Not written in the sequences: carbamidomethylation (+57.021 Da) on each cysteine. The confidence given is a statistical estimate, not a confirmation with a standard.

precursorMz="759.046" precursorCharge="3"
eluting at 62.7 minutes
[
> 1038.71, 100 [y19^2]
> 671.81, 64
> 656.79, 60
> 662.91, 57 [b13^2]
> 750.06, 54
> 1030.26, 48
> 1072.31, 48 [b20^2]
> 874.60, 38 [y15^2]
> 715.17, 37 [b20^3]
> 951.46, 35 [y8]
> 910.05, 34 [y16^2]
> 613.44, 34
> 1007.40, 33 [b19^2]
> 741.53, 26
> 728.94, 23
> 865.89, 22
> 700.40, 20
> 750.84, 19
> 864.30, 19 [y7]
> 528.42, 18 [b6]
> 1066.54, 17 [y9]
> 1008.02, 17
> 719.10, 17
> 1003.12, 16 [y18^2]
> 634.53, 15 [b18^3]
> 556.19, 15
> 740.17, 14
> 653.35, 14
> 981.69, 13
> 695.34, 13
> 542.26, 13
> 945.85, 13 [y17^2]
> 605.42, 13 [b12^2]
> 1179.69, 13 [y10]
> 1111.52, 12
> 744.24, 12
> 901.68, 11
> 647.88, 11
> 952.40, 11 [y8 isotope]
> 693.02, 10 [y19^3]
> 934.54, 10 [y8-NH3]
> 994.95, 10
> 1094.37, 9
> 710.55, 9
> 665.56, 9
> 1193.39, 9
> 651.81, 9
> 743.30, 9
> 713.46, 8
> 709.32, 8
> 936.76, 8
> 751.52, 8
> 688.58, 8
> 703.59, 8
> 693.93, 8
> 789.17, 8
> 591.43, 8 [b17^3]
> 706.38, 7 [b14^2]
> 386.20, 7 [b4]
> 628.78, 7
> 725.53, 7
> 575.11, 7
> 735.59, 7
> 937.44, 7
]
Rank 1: AKADAAPDEKVLDSGFREIEN
Assignment confidence: secure
Molecular formula: C97H155N27O36 | Intensity explained: 45% | Cleavages seen: 13 of 20 | Source protein: Polymeric immunoglobulin receptor (PIGR, P01833) | Location: 576-596 | Taxon: Homo sapiens | Observed mass: 2274.116 Da | Order taken from the database: A1-K2, P7-V11, G15-R17

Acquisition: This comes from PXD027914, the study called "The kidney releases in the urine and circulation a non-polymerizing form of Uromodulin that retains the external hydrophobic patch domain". Source organism: Homo sapiens. Digestion protease: chymotrypsin. The technique used to fragment the peptides was CID. Fragment m/z values are accurate only to about 0.5.